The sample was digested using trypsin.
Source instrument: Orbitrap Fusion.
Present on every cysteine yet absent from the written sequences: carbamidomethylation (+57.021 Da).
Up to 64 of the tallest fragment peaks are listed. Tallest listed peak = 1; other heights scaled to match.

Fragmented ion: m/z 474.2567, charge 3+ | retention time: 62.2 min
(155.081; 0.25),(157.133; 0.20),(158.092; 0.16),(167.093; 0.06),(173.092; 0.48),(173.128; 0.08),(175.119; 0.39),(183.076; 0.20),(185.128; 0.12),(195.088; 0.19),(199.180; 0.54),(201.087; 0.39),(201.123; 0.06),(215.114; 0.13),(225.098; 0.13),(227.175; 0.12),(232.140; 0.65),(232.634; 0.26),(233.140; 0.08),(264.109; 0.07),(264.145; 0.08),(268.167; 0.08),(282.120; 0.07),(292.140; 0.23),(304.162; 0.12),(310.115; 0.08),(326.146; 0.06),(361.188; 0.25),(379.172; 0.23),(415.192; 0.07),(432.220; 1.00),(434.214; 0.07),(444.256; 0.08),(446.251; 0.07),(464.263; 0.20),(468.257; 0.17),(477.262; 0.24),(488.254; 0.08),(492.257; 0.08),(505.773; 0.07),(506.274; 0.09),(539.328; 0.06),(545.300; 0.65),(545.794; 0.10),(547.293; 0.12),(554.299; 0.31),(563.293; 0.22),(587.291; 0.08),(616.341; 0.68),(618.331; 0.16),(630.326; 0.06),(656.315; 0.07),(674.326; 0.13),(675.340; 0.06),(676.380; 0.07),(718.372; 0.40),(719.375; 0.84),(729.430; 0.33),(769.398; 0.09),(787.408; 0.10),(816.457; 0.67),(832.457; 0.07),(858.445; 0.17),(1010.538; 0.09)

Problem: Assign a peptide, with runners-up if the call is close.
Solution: EALPGHSIAIAEGR
Confidence: 0.99

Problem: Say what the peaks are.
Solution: 155.081: internal-PG; 157.133: internal-AL-CO; 158.092: y1-NH3; 167.093: internal-GH-CO; 173.092: a2; 173.128: internal-SI-CO; 175.119: y1; 183.076: b2-H2O; 185.128: internal-AL; 195.088: internal-GH; 201.087: b2; 201.123: internal-SI; 215.114: y2-NH3; 225.098: internal-HS; 232.140: y2; 264.109: internal-GHS-H2O; 268.167: internal-LPG; 282.120: internal-GHS; 292.140: internal-PGH; 379.172: internal-PGHS; 415.192: y4-NH3; 432.220: y4; 468.257: parent-H2O+++; 477.262: y9++; 492.257: internal-PGHSI; 505.773: y10++; 506.274: y10++ isotope; 545.300: y5; 554.299: y11++; 563.293: internal-PGHSIA; 587.291: b6-H2O; 616.341: y6; 674.326: b7-H2O; 729.430: y7; 787.408: b8-H2O; 816.457: y8; 858.445: b9-H2O; 1010.538: y10

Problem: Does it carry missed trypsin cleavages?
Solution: None.